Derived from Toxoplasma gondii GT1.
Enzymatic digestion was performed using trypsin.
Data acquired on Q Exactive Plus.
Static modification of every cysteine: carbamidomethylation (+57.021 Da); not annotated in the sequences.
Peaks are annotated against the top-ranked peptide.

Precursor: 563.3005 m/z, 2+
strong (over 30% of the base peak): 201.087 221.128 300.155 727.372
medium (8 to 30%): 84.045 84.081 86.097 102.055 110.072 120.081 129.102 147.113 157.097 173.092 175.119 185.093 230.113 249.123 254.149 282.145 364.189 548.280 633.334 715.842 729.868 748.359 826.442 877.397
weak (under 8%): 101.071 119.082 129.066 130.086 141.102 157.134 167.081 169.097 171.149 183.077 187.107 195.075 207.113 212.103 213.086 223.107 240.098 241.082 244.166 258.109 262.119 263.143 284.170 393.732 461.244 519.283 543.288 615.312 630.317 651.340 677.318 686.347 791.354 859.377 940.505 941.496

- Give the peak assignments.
  175.119 = y1; 543.288 = y5; 630.317 = y6; 727.372 = y7; 364.189 = y7²⁺; 826.442 = y8; 201.087 = b2; 300.155 = b3; 263.143 = y5-H2O²⁺; 183.077 = b2-H2O; 282.145 = b3-H2O; 102.055 = a1; 173.092 = a2; 84.045 = Imm-E-H2O

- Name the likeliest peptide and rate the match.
  EAVVPSSPSPR
Probability: 99%